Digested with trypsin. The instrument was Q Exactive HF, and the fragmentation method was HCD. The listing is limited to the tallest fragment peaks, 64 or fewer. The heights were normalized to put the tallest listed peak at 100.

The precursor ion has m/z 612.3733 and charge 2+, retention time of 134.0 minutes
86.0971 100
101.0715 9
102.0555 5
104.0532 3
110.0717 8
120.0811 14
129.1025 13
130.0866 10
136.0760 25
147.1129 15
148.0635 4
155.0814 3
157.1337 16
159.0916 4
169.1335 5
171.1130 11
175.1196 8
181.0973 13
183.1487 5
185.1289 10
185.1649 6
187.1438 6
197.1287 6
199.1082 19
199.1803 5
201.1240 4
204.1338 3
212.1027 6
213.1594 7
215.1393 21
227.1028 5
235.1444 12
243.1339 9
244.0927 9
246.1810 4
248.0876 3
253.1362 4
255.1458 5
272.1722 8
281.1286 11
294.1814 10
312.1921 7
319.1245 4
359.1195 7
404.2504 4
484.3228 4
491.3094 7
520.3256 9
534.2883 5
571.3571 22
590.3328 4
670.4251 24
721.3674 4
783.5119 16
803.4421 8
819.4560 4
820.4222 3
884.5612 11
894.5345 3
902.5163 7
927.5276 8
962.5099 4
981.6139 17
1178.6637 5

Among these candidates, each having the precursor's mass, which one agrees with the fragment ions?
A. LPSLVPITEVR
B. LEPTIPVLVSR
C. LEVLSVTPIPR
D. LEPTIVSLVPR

Answer: D (LEPTIVSLVPR). Counting the matched b and y ions gives 1 for A, 7 for B, 5 for C and 10 for D.

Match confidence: 0.99
Matched peaks:
86.0971 → L/I immonium
102.0555 → E immonium
169.1335 → internal VP-CO
171.1130 → internal PT-CO
175.1196 → y1
181.0973 → internal PT-H2O
185.1649 → internal IV-CO
197.1287 → internal VP
199.1082 → internal PT
201.1240 → internal SL
213.1594 → internal IV
215.1393 → a2
227.1028 → internal EP
243.1339 → b2
255.1458 → y2-NH3
272.1722 → y2
312.1921 → a3
484.3228 → y4
491.3094 → y9(2+)
571.3571 → y5
670.4251 → y6
783.5119 → y7
884.5612 → y8
981.6139 → y9